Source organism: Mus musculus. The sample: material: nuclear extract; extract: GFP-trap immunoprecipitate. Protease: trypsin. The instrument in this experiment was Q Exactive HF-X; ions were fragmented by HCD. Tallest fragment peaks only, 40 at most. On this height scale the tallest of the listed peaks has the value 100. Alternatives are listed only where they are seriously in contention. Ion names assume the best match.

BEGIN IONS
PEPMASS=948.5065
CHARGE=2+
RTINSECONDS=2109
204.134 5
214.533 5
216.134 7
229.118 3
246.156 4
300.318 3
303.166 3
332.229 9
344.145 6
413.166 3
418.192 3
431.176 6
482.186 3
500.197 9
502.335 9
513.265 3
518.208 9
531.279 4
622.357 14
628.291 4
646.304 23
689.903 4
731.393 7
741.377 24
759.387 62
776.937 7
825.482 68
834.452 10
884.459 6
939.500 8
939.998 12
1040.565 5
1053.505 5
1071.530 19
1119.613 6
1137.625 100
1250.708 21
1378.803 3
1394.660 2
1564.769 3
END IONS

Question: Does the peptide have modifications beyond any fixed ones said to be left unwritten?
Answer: No reportable modification.

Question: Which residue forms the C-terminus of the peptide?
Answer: That is lysine (K).

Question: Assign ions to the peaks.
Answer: 204.13: y2, 216.13: internal-SK, 229.12: b2, 303.17: internal-SSK, 332.23: y3, 344.15: b3, 413.17: b4-H2O, 418.19: internal-DSSK, 431.18: b4, 500.20: b5-H2O, 502.34: y5, 518.21: b5, 622.36: internal-PPEGLK, 628.29: b6-H2O, 646.30: b6, 689.90: y13^2, 731.39: a7, 741.38: b7-H2O, 759.39: b7, 776.94: y15^2, 825.48: y8, 834.45: y16^2, 939.50: parent-H2O^2, 940.00: parent-NH3^2, 1040.57: y10, 1071.53: b10, 1119.61: y11-H2O, 1137.63: y11, 1250.71: y12, 1378.80: y13, 1564.77: b15

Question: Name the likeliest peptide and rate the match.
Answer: LDDSSKLPSQPPEGLKGK
Confidence: 99%

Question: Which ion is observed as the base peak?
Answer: The peak at m/z 1137.625 belongs to y11, i.e. the last 11 residues (PSQPPEGLKGK), charge 1+.

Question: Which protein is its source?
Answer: Zinc finger protein 609 (Znf609, Q8BZ47), residues 1085 to 1102 (not unique: other genes encoding it, 1).